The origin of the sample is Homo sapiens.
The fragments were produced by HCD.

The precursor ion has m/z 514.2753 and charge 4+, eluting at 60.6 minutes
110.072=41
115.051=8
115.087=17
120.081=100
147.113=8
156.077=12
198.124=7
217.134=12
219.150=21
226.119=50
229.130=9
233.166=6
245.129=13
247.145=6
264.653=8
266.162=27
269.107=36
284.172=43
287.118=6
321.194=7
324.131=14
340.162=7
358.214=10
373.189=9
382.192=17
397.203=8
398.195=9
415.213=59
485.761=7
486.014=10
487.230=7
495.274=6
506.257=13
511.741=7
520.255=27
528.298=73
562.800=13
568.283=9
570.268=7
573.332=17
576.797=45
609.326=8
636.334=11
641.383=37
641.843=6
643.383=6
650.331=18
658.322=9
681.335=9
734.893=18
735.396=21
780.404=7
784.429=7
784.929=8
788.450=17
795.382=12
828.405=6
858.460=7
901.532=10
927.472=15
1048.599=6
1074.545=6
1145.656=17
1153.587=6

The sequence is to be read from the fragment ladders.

The precursor sits at m/z 514.2753 with charge 4+, so the neutral mass is 2053.072 Da.

y ladder, starting at 19.018 for water plus a proton, read from the C-terminus:
y1 147.113: +128.095 = K
y2 284.172: +137.059 = H
y3 415.213: +131.041 = M
y4 528.298: +113.085 = L/I
y5 641.383: +113.085 = L/I
y6 788.450: +147.067 = F
y7 901.532: +113.082 = L/I
y8 1048.599: +147.067 = F
y9 1145.656: +97.057 = P
Remaining mass between the last y ion and MH+: 908.42 = unidentified residues

Starting from a proton (1.007), the b series reads from the N-terminus:
b ion 115.051: +114.044 = tentatively N, or G + G
b ion 340.162: +225.111 = possibly P + Q (order not shown)
b ion 487.230: +147.068 = F

From b 487.230, y 1145.656 and the neutral mass: 422.20 = unidentified residues

So far the sequence reads {114.044}{225.111}F{422.20}PFLFLLMHK, with masses in place of the unread parts. Read L as L or I.

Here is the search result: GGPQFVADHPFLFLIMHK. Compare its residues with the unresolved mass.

The gap of 114.044 is GG, calculated 114.043.
The gap of 225.111 is PQ, calculated 225.111.
The gap of 422.20 is VADH, calculated 422.191.
The whole peptide comes to 2053.061 Da, against 2053.072 measured.

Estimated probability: 0.99
Peak identities: [(120.081, "Imm-F"), (528.298, "y4"), (415.213, "y3"), (226.119, "internal-PQ"), (284.172, "y2"), (110.072, "Imm-H"), (641.383, "y5"), (269.107, "internal-MH"), (266.162, "y2-H2O"), (735.396, "y12^2 M+1"), (219.150, "internal-FV-CO"), (734.893, "y12^2"), (1145.656, "y9"), (573.332, "y9^2"), (382.192, "internal-IMH"), (788.450, "y6"), (324.131, "internal-ADH"), (245.129, "internal-PF"), (217.134, "internal-PF-CO"), (358.214, "internal-PFL"), (486.014, "y16^4 M+1"), (901.532, "y7"), (658.322, "internal-PQFVAD"), (568.283, "b6-H2O"), (373.189, "internal-PQF"), (115.051, "b2"), (264.653, "y4^2"), (784.929, "y13^2 M+1"), (397.203, "y3-H2O"), (147.113, "y1"), (784.429, "y13^2"), (340.162, "b4"), (487.230, "b5"), (198.124, "internal-PQ-CO"), (321.194, "y5^2"), (485.761, "y16^4"), (1048.599, "y8"), (495.274, "internal-HPFL"), (247.145, "internal-FV")]